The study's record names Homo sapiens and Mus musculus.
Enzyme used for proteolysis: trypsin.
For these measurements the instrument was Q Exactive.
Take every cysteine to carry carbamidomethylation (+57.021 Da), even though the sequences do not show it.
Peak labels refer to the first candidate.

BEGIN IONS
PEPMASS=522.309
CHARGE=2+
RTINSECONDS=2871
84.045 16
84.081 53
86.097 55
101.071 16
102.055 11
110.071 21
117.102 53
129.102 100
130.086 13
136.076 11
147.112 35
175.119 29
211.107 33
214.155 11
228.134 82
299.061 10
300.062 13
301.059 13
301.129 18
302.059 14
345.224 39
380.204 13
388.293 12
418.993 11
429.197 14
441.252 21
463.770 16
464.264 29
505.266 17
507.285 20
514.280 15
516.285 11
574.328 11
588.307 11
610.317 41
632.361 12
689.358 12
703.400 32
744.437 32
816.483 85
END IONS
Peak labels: y1+ = 147.11, y3+ = 388.29, y5+ = 632.36, y6+ = 703.40, y7+ = 816.48, b2+ = 228.13, y1-H2O+ = 129.10, y1-NH3+ = 130.09, y8-H2O++ = 463.77, y8-NH3++ = 464.26, b2-NH3+ = 211.11, int LAED = 429.20, immonium E-H2O = 84.05, immonium K-NH3 = 84.08, immonium L/I = 86.10, immonium Q = 101.07, immonium E = 102.06
Putative IDs:
  VQLAEDLKK, 99%
Modifications: none; Intensity explained: 58%; Bonds covered: 5 of 8; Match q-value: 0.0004; Order not fixed by the main ion series: V1-Q2, E5-D6, L7-K8